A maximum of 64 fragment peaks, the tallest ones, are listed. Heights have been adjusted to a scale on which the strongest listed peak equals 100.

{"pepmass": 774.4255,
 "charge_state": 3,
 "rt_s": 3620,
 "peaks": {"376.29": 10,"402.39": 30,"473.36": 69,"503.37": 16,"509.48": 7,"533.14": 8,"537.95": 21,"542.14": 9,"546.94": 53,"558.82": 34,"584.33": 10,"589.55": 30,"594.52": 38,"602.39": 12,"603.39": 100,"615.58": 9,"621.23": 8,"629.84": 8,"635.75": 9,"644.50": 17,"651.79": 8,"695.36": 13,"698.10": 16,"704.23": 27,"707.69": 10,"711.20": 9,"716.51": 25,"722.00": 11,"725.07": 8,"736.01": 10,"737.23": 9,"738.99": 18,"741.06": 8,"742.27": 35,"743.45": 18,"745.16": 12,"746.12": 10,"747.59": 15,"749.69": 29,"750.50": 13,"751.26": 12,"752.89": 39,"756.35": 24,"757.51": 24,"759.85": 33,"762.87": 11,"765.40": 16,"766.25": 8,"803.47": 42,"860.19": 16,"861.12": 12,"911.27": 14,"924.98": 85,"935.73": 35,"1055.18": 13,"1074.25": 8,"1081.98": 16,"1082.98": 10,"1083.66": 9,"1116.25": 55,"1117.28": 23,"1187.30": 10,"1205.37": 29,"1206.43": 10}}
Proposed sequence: (+229.16)-TK(+229.16)DMASLPSESNEPK(+229.16) (prob. 0.99)
Mass error: -0.3 ppm; Share of listed intensity explained: 43%; From protein: SEC23-interacting protein (SEC23IP, Q9Y6Y8); Taxon: Homo sapiens
Annotated peaks:
m/z 376.29: y1
m/z 402.39: b3++ or y5++
m/z 473.36: y2
m/z 503.37: b5++
m/z 546.94: b6++
m/z 558.82: y8++
m/z 584.33: y3-H2O
m/z 594.52: b7-H2O++
m/z 602.39: y3
m/z 603.39: b7++
m/z 615.58: y9++
m/z 651.79: b8++
m/z 695.36: b9++
m/z 716.51: y4
m/z 759.85: y12++ or b10++
m/z 803.47: y5 or b3
m/z 924.98: b13++

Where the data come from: The sample was sourced from Homo sapiens. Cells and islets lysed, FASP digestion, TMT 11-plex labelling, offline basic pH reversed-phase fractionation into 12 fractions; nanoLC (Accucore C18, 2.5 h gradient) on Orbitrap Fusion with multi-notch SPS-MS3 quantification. Sample conditions: run type: fraction series; material: hiPSC-derived pancreatic endocrine cells and adult pancreatic islets (mixed in TMT pool); extract: basic pH reversed-phase peptide fraction. The protease here was trypsin. MS2 spectra: CID, acquired on Orbitrap Fusion. Fragment masses are of low resolution, good to about 0.5 m/z.